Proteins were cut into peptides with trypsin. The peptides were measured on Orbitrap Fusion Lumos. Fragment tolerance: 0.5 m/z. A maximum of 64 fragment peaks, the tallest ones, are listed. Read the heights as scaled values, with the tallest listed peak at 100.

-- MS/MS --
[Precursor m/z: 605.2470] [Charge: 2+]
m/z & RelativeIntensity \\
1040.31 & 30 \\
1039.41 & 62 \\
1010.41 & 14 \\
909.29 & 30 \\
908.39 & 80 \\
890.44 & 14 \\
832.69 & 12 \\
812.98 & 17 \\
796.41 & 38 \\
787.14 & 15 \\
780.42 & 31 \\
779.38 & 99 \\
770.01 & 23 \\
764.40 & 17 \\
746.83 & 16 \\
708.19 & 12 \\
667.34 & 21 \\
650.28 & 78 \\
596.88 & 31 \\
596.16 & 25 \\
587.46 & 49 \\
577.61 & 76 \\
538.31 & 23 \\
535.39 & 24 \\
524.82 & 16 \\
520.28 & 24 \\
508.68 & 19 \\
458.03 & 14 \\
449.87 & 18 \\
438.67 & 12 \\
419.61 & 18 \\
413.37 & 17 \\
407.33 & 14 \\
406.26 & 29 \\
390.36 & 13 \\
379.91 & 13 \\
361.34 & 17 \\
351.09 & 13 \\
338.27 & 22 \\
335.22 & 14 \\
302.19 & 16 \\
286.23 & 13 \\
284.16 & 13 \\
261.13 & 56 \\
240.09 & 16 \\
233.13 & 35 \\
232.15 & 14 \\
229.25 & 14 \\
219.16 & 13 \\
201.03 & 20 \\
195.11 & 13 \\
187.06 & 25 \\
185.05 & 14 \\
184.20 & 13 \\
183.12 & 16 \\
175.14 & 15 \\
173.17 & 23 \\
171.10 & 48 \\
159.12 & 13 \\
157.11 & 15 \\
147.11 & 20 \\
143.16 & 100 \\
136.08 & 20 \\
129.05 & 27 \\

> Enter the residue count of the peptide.
11 residues in total.

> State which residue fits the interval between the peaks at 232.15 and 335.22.
The spacing comes out at 103.07. That corresponds to cysteine (C), residue mass 103.01.

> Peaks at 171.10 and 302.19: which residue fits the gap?
The spacing of 131.09 matches methionine (M), whose residue mass is 131.04.

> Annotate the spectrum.
| m/z | ion |
|---|---|
| 175.14 | y1 |
| 232.15 | y2 |
| 335.22 | y3 |
| 406.26 | y4 |
| 535.39 | y5 |
| 650.28 | y6 |
| 779.38 | y7 |
| 390.36 | y7^2 |
| 908.39 | y8 |
| 1039.41 | y9 |
| 520.28 | y9^2 |
| 171.10 | b2 |
| 302.19 | b3 |
| 157.11 | y1-18 |
| 284.16 | b3-18 |
| 143.16 | a2 |
| 596.16 | parent-18^2 |
| 780.42 | y7 isotope |
| 909.29 | y8 isotope |
| 1040.31 | y9 isotope |

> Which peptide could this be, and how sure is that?
GIMEEDEACGR
ID confidence: high, 99%